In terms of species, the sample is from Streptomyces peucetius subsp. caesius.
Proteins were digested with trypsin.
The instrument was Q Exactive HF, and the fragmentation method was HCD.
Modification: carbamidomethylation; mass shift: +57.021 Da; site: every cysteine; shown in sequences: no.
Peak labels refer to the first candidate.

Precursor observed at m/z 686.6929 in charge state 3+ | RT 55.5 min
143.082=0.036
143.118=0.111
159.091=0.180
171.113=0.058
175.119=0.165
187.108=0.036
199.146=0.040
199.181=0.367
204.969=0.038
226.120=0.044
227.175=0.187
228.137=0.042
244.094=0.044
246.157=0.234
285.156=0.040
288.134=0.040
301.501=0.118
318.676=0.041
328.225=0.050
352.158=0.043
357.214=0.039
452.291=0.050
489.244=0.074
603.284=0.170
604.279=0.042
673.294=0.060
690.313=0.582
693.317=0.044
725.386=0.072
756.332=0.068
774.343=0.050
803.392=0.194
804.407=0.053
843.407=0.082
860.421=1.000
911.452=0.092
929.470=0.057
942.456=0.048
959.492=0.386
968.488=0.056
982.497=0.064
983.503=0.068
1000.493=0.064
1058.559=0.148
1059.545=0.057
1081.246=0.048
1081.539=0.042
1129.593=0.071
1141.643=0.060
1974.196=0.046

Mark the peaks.
y1 175.119; y2 246.157; y4 489.244; y5 603.284; y6 690.313; y7 803.392; y8 860.421; y9 959.492; y10 1058.559; y11 1129.593; b2 227.175; b3 328.225; b9 929.470; b10 1000.493; y6-17 673.294; y8-17 843.407; y9-17 942.456; b5-18 452.291; b8-18 725.386; b9-18 911.452; b10-18 982.497; a2 199.181; int. AA 143.082; int. AV-28 143.118; int. AV 171.113; int. VV 199.146; int. NE 244.094; int. TW 288.134; int. LTAA 357.214; immonium W 159.091; b10-18+i 983.503

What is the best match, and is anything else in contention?
ILTAAGDTWAVVGLSNNEAR [99%]